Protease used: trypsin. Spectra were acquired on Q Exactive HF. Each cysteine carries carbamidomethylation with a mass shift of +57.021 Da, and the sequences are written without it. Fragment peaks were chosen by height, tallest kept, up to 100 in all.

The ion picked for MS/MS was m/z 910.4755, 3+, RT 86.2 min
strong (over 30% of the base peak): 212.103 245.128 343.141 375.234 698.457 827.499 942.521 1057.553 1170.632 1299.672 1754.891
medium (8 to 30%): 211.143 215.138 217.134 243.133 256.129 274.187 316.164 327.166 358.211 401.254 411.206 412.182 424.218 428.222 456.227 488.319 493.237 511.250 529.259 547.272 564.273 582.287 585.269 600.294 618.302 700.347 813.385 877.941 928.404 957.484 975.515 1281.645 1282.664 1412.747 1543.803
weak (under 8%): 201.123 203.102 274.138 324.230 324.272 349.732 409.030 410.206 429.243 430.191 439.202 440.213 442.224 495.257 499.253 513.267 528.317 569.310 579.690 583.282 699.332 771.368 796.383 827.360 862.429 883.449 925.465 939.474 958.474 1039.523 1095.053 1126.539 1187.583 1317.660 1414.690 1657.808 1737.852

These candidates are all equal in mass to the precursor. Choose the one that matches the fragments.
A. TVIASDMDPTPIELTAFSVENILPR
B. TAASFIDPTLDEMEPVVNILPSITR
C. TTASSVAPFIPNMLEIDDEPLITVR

TTASSVAPFIPNMLEIDDEPLITVR, choice C. Totals of matched b and y ions: 1 for A, 0 for B and 21 for C.

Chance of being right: 99%
Matched peaks: 1057.553 (y9), 698.457 (y6), 1170.632 (y10), 1299.672 (y11), 942.521 (y8), 375.234 (y3), 212.103 (int. PN), 827.499 (y7), 343.141 (int. PNM), 1754.891 (y15), 245.128 (int. PF), 585.269 (int. PNMLE), 600.294 (b7-H2O), 1412.747 (y12), 456.227 (int. IPNM), 358.211 (y3-NH3), 217.134 (int. PF-CO), 975.515 (b10), 256.129 (b3-H2O), 274.187 (y2), 700.347 (int. PFIPNM), 529.259 (b6-H2O), 877.941 (y15 2+), 316.164 (int. APF), 1543.803 (y13), 488.319 (y4), 618.302 (b7), 547.272 (b6), 243.133 (int. LE), 215.138 (int. IT), 211.143 (int. IP), 1282.664 (y11-NH3), 203.102 (b2), 430.191 (b5-H2O), 274.138 (b3), 1737.852 (y15-NH3), 862.429 (b9), 349.732 (y6 2+), 201.123 (int. TV), 1317.660 (b13), 324.230 (int. PLI), 569.310 (int. PFIPN)